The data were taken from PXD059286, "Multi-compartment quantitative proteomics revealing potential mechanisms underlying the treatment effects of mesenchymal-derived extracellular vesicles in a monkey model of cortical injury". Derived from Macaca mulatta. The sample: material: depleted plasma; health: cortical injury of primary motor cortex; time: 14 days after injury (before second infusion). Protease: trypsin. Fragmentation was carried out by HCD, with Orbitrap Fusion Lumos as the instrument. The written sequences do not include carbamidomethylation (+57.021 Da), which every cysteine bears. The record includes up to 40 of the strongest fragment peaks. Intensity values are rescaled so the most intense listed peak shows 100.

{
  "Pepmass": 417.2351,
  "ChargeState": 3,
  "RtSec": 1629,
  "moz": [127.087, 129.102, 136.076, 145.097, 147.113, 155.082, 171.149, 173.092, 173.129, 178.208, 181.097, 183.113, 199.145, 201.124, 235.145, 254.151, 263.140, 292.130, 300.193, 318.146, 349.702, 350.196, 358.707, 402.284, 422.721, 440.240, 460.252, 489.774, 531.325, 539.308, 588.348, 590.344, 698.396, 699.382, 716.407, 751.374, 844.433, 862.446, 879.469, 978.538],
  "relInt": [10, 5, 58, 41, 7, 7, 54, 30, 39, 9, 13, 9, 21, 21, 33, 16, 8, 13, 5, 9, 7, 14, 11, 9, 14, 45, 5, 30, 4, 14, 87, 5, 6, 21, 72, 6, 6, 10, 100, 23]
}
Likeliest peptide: ATVVYQGERVK [99%]
Chemical formula: C55H92N16O17; Calculated mass: 1248.6826 Da; Residues the ladder does not order: A1-T2, R9-V10
Matched peaks:
  129.102 y1-H2O+
  136.076 Y immonium
  145.097 a2+
  147.113 y1+
  155.082 b2-H2O+
  171.149 internal VV-CO
  173.092 b2+
  173.129 internal TV-CO
  183.113 internal TV-H2O
  199.145 internal VV
  201.124 internal TV
  235.145 internal VY-CO
  254.151 b3-H2O+
  263.140 internal VY
  292.130 internal YQ
  300.193 internal TVV
  349.702 y6-H2O++
  350.196 y6-NH3++
  358.707 y6++
  402.284 y3+
  440.240 y7++
  489.774 y8++
  531.325 y4+
  539.308 y9++
  588.348 y5+
  698.396 y6-H2O+
  699.382 y6-NH3+
  716.407 y6+
  862.446 y7-NH3+
  879.469 y7+
  978.538 y8+